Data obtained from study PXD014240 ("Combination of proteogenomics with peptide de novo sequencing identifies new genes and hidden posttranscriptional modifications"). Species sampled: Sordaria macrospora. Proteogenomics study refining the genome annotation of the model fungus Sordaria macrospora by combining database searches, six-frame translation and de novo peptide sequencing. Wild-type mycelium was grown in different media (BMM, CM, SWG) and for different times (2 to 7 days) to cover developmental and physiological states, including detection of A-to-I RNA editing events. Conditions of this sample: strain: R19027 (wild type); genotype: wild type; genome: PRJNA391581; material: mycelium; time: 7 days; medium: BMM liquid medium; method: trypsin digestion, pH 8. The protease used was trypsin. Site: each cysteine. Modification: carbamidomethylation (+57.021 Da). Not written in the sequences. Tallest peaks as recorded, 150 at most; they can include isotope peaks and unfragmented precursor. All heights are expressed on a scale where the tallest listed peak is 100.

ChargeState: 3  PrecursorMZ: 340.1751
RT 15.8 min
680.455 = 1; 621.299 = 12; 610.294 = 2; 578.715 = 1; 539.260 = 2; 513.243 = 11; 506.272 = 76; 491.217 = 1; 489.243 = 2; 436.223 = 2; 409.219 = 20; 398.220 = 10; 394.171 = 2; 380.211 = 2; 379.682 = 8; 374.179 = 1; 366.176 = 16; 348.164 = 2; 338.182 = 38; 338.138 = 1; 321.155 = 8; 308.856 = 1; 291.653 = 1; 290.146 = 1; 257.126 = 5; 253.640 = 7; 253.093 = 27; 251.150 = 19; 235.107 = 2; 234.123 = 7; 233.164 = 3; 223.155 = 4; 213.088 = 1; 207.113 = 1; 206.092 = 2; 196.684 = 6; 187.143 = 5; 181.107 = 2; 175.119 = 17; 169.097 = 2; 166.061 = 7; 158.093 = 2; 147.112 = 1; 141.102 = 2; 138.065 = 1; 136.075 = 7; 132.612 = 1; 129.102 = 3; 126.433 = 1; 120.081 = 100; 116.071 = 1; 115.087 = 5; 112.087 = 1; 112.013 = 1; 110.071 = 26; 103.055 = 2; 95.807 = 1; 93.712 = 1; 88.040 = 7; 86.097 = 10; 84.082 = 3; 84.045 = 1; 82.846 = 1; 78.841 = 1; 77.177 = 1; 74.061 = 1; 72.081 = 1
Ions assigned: 86.097 [immonium L/I], 88.040 [immonium D], 110.071 [immonium H], 112.087 [immonium R-NH3], 120.081 [immonium F], 136.075 [immonium Y], 141.102 [internal-PA-CO], 158.093 [y1-NH3], 169.097 [internal-PA], 175.119 [y1], 207.113 [internal-AY-CO], 213.088 [internal-DP], 223.155 [internal-LH-CO], 233.164 [a2], 235.107 [internal-AY], 251.150 [internal-LH], 253.093 [internal-HD], 253.640 [y4++], 257.126 [b4++], 321.155 [y2-NH3], 338.182 [y2], 366.176 [internal-LHD], 379.682 [y6++], 380.211 [b3-H2O], 398.220 [b3], 409.219 [y3], 436.223 [y7++], 489.243 [y4-NH3], 506.272 [y4], 513.243 [b4], 610.294 [b5], 621.299 [y5]
Candidate: FLHDPAYR
Estimated confidence: almost certain, 99%
PTMs: none
Chemical formula: C48H67N13O12
Monoisotopic mass: 1017.5032 Da
Precursor mass error: +0.3 ppm
Protein match: Aminotransferase class V domain-containing protein (SMACR_07302, A0A8S8ZNT8)
Location: 33-40
Taxon: Sordaria macrospora
Specificity: one end was not made by the enzyme